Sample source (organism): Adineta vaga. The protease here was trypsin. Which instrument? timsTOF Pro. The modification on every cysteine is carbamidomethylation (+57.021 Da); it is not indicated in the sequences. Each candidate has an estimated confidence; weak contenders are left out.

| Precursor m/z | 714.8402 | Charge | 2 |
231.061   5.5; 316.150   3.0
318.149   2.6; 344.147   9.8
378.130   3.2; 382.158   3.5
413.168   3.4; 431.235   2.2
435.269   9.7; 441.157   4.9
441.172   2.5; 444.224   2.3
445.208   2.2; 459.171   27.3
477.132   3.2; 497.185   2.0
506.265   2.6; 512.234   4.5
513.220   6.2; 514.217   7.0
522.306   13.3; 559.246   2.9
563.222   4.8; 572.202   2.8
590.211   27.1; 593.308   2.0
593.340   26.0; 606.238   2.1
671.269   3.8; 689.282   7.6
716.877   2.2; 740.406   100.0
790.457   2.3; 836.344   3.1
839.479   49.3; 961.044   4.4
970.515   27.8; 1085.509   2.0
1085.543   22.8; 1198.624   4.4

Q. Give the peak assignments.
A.
y3: 435.27
y4: 522.31
y5: 593.34
y6: 740.41
y7: 839.48
y8: 970.52
y9: 1085.54
y10: 1198.62
b2: 231.06
b3: 344.15
b4: 459.17
b5: 590.21
b6: 689.28
b7: 836.34
b4-H2O: 441.16
b5-H2O: 572.20
b6-H2O: 671.27
a3: 316.15

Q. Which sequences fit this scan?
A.
1. N[+0.9840]DLDMVFASFIR (confidence 0.99)

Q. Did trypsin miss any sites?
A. Zero.

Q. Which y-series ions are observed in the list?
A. y3, y4, y5, y6, y7, y8, y9 and y10.

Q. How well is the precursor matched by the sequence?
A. The deviation from the calculated m/z of 714.8450 is -6.8 ppm.